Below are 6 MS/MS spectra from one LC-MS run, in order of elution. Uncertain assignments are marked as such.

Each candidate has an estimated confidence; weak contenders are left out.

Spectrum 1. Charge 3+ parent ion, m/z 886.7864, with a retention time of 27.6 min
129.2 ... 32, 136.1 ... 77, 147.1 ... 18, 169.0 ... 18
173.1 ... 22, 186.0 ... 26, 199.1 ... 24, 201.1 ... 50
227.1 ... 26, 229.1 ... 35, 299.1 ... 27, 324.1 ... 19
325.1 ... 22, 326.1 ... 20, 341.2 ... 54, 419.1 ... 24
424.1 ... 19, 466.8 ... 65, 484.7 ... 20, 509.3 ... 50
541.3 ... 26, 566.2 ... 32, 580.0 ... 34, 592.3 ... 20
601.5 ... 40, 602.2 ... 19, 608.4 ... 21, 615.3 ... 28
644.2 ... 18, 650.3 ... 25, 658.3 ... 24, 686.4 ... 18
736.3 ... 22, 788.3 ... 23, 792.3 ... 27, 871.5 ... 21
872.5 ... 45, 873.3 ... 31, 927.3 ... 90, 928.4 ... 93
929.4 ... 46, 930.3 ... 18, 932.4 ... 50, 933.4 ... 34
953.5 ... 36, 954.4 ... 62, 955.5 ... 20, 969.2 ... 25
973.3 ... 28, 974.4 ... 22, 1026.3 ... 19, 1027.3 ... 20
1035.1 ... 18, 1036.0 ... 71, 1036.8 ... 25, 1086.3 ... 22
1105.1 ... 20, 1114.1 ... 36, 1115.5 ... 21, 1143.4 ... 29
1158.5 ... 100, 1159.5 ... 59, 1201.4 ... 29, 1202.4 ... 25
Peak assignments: 1158.5 = y11, 466.8 = y9^2, 1159.5 = y11 iso1, 341.2 = y3, 932.4 = y9, 509.3 = y5, 933.4 = y9 iso1, 580.0 = y11^2, 129.2 = y1-H2O, 299.1 = b3, 227.1 = y2-NH3, 186.0 = b2, 969.2 = b10-NH3, 658.3 = b13^2, 736.3 = y7, 608.4 = y6, 324.1 = y3-NH3, 169.0 = b2-NH3, 147.1 = y1
Possible peptides:
#1 ANIDDANNASIESIAPEPVQVPAPPK selected as M+1	0.90
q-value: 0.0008 | From protein: Biorientation defective 1, isoform E (BOD1, A0A0B4KHZ9)

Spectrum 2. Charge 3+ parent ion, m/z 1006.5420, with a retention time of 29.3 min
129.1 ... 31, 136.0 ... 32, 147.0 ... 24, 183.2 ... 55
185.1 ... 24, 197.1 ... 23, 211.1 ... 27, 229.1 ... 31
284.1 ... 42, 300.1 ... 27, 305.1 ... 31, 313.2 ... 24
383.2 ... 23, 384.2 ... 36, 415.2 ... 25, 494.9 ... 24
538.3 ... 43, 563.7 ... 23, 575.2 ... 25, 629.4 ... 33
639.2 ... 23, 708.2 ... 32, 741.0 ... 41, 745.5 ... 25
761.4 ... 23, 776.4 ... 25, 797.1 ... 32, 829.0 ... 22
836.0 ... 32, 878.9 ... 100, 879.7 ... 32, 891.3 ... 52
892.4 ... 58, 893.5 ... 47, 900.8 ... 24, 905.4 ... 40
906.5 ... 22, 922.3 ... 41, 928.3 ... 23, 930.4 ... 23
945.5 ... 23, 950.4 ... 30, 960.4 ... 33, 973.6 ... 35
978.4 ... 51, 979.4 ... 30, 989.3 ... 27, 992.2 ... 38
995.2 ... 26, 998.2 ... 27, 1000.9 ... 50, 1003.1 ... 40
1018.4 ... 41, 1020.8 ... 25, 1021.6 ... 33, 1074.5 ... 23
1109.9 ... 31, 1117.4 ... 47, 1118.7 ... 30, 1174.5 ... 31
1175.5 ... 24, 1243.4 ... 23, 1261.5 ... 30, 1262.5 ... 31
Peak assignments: 878.9 = y17^2, 891.3 = b8, 978.4 = b9, 1117.4 = y10, 538.3 = b10^2, 922.3 = y18^2, 1018.4 = y9, 905.4 = y8, 384.2 = b3, 960.4 = b9-H2O, 1174.5 = b11, 129.1 = y1-H2O, 305.1 = y3, 979.4 = b9 iso1, 1261.5 = b12, 950.4 = a9, 211.1 = b2-NH3, 776.4 = y7, 745.5 = y14^2, 1020.8 = y20^2, 147.0 = y1, 1175.5 = b11 iso1, 761.4 = b7-NH3, 1243.4 = b12-H2O, 906.5 = y8 iso1
Possible peptides:
#1 LNRPPEAISPVSPLGN[Deamidated]GTVVLEEQTLSAK	0.70

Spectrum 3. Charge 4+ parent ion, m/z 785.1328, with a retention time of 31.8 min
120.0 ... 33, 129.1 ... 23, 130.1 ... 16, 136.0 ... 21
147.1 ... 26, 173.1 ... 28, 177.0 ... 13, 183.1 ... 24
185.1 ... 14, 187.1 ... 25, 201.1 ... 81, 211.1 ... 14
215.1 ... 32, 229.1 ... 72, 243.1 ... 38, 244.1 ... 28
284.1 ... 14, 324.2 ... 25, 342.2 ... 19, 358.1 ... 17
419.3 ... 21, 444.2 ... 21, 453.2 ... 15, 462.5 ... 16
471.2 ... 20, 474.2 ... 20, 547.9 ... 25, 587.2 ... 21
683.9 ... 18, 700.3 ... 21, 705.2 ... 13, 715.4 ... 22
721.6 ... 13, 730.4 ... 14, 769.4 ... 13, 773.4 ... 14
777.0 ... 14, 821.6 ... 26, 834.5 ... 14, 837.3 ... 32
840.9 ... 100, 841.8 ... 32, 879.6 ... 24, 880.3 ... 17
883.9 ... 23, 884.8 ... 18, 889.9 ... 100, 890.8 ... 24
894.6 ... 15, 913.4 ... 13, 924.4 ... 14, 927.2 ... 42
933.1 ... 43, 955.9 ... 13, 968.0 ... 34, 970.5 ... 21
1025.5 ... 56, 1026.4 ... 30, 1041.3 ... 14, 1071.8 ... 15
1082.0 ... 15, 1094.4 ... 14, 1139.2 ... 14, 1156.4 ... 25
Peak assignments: 840.9 = y23^3, 889.9 = y24^3, 201.1 = a2, 229.1 = b2, 1025.5 = y18^2, 933.1 = y25^3, 968.0 = y17^2, 120.0 = immonium F, 837.3 = y7 or y15^2, 147.1 = y1, 324.2 = b3-H2O, 547.9 = y10^2, 129.1 = y1-H2O, 136.0 = immonium Y, 419.3 = y7^2, 700.3 = y6, 587.2 = y5, 474.2 = y4, 471.2 = b4, 342.2 = b3, 894.6 = y16^2, 1082.0 = y19^2, 453.2 = b4-H2O, 924.4 = y8, 1139.2 = y20^2, 773.4 = y14^2, 1094.4 = y10, 211.1 = b2-H2O, 955.9 = b17-H2O^2
Possible peptides:
#1 EVIEFGGENIDFDKDGYN[Deamidated]GLSHLINNVK	0.90
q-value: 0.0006 | From protein: GEO08380p1 (RPA3, Q9VYW3)

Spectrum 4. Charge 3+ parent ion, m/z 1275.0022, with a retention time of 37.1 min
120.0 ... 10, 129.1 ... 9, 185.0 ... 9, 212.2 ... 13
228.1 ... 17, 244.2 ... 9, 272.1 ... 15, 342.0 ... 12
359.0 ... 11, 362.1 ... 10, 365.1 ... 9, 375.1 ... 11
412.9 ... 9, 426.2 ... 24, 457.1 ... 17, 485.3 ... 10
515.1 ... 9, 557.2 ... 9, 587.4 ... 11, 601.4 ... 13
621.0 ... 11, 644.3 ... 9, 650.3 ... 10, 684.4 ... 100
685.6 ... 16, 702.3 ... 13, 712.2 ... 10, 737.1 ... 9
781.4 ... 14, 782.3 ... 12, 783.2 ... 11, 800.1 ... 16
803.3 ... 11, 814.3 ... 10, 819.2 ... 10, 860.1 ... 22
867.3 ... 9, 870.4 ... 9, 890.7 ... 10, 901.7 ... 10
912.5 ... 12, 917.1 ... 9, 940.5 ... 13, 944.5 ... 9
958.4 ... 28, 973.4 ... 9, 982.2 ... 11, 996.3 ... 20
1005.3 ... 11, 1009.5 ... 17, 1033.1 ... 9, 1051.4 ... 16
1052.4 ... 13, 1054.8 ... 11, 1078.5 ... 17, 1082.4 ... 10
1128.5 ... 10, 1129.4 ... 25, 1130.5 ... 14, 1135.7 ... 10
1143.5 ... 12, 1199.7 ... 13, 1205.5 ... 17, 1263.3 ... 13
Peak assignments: 684.4 = y13^2, 958.4 = b8, 228.1 = b2 or y2-H2O, 1078.5 = b18^2, 702.3 = y6, 940.5 = b16^2 or b8-H2O, 587.4 = y5 or y11^2, 359.0 = y3, 1005.3 = b17^2, 120.0 = immonium F, 712.2 = b6, 129.1 = y1-H2O, 973.4 = y9
Possible peptides:
#1 QVVEQQFVPKEPPPEFEFIADPPSISALDLDIVK selected as M+1	0.60

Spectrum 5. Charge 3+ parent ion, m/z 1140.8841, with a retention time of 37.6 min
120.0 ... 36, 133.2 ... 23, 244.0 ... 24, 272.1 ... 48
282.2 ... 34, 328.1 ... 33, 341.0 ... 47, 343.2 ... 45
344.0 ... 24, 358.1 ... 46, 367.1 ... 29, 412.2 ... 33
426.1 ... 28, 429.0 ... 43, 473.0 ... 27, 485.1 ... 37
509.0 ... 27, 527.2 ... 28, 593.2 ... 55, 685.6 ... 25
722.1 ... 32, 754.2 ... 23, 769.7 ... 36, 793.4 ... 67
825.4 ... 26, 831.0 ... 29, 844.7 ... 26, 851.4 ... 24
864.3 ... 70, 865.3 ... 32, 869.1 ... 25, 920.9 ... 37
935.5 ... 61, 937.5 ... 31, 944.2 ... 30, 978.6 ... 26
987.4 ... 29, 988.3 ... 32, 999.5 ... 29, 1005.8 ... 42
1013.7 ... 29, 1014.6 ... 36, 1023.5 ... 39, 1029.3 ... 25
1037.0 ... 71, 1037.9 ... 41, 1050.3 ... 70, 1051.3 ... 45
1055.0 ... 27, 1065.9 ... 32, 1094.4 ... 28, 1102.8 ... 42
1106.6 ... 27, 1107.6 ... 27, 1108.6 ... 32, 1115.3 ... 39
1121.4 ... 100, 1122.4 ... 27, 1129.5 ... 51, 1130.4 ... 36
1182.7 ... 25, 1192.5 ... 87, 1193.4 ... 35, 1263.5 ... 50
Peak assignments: 1121.4 = y11, 1192.5 = y12, 864.3 = y8, 1050.3 = y10, 793.4 = y7, 935.5 = y9, 593.2 = y5, 1263.5 = y13, 272.1 = y2, 341.0 = b4-NH3, 358.1 = b4, 343.2 = y3, 1051.3 = y10 iso1, 429.0 = b5, 1102.8 = y35^3, 1115.3 = b24^2, 1193.4 = y12 iso1, 865.3 = y8 iso1, 987.4 = b21^2, 1122.4 = y11 iso1, 978.6 = b21-H2O^2, 1029.3 = a11, 1182.7 = y25^2
Possible peptides:
#1 N[Deamidated]GNAADEDPATALHPALATAAAIAAADAAAESYAPR	0.75
#2 NGN[Deamidated]AADEDPATALHPALATAAAIAAADAAAESYAPR	0.10
From protein: PHD finger protein 12 (PF1, Q9W410)

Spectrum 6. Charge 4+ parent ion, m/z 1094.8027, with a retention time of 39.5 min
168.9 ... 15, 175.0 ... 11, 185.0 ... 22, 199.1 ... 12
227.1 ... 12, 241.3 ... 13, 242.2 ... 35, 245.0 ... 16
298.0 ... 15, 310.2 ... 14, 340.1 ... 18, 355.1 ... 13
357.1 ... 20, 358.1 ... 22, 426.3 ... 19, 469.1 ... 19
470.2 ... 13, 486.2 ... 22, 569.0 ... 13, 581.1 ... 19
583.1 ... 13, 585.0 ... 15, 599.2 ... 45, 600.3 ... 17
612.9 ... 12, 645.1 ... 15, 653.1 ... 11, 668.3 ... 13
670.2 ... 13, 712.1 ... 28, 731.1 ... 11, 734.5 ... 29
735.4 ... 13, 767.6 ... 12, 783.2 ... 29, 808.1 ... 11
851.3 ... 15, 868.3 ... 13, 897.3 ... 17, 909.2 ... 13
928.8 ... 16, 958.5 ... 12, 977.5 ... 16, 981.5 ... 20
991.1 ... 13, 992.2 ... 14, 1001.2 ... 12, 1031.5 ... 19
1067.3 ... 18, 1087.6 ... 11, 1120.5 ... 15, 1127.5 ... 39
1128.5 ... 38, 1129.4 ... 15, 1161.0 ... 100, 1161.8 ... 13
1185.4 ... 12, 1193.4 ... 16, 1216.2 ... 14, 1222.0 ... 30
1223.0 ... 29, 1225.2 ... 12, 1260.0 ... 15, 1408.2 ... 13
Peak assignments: 1161.0 = y31^3, 599.2 = b5, 1127.5 = y10, 734.5 = y13^2, 486.2 = b4, 358.1 = b3, 469.1 = b4-NH3, 581.1 = b5-H2O, 340.1 = b3-H2O, 600.3 = b5 iso1, 245.0 = b2, 1120.5 = y20^2, 1408.2 = y25^2, 991.1 = y17^2, 1185.4 = y21^2 or a11, 175.0 = y1
Possible peptides:
#1 EDLQLIAISDDSFLTLMTESGDLREDLKVPEGELGEQLR selected as M+1	0.90
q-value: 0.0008 | From protein: Eukaryotic translation initiation factor 5A (eEF5, Q9GU68)

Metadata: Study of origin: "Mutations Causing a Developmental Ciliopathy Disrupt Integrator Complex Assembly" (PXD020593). Species in the dataset: Drosophila melanogaster and Homo sapiens. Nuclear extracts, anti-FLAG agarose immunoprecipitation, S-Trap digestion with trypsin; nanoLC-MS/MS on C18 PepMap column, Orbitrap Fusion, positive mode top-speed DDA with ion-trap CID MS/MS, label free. For digestion, trypsin was used. Instrument used: Orbitrap Fusion. Fragments were measured at unit resolution, so match them within 0.5 m/z.